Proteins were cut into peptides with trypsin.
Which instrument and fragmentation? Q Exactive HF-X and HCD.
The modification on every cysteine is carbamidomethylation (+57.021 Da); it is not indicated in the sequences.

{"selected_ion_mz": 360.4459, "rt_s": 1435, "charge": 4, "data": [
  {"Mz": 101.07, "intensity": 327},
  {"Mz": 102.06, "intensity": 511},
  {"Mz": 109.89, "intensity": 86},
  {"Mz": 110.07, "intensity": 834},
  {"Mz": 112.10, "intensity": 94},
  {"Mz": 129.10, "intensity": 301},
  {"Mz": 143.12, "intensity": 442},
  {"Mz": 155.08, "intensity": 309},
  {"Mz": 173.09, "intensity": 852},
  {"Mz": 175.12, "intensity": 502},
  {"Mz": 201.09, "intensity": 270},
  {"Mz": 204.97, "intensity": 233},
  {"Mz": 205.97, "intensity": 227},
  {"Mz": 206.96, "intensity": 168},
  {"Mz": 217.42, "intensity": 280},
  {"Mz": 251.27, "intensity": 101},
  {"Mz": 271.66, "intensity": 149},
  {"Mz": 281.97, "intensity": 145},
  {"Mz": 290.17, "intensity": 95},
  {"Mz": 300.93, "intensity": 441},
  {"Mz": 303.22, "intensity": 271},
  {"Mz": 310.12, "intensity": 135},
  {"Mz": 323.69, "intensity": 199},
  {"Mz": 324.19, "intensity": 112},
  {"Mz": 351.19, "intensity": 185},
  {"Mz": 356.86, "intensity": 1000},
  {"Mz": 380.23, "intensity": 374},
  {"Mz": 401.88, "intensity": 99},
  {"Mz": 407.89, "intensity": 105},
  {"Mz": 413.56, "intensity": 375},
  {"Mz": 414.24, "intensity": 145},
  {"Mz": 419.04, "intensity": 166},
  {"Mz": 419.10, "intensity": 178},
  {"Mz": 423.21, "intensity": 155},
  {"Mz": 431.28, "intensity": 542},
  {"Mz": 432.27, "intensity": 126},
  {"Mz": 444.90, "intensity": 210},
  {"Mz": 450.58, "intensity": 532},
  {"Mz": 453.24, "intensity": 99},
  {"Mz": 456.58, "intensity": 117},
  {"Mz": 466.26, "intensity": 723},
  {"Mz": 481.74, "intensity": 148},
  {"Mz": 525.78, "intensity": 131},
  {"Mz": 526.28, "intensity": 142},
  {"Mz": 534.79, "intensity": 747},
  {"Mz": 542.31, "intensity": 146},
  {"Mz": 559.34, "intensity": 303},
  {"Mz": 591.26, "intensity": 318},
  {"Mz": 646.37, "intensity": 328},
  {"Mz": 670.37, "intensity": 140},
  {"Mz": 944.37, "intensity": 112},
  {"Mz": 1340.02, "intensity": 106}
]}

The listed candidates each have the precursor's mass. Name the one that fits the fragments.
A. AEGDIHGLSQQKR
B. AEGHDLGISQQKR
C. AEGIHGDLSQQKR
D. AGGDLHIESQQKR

It's C: AEGIHGDLSQQKR.

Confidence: 0.99
Fragment ions:
101.07 → imm(Q)
102.06 → imm(E)
110.07 → imm(H)
173.09 → a2
175.12 → y1
201.09 → b2
271.66 → y4-NH3++
303.22 → y2
310.12 → internal-HGD
323.69 → y5++
356.86 → y9+++
380.23 → y6++
413.56 → y11+++
423.21 → internal-IHGD
431.28 → y3
456.58 → y12+++
466.26 → y8++
525.78 → y9-H2O++
526.28 → y9-NH3++
534.79 → y9++
542.31 → y4-NH3
559.34 → y4
646.37 → y5